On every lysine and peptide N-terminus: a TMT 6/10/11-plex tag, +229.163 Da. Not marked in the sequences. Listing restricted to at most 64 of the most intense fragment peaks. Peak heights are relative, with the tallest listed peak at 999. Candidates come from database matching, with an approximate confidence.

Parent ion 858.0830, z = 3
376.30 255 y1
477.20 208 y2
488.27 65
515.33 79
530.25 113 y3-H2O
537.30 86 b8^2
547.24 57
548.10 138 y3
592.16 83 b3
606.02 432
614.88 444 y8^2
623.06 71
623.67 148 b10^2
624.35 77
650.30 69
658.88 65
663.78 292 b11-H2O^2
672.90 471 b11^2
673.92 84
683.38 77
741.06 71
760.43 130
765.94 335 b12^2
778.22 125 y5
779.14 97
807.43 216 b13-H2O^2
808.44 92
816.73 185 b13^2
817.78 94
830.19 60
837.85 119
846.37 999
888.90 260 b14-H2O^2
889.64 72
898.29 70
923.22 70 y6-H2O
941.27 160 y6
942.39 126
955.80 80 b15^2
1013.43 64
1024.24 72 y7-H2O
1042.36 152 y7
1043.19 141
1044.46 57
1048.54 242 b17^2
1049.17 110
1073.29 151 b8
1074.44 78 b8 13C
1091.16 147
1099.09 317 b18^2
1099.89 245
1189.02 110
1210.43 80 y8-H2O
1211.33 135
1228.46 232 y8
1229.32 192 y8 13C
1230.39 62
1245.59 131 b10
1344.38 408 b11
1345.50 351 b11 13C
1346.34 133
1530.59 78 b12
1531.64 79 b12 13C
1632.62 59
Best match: QYAND[-18.0106]NGVDGVWTYDDATK (low, 55%) or QYANDNGVD[-18.0106]GVWTYDDATK (very low, 25%)
The doubt is over which residue is modified.
Source protein: Immunoglobulin G-binding protein G (spg, P06654); Position in protein: 328-346

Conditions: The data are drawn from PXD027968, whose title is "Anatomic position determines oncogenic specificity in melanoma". Derived from Homo sapiens. Proteins were digested with trypsin. The measurements used Orbitrap Fusion Lumos as the mass spectrometer and CID for fragmentation. The fragment scans are low resolution (about ±0.5 m/z).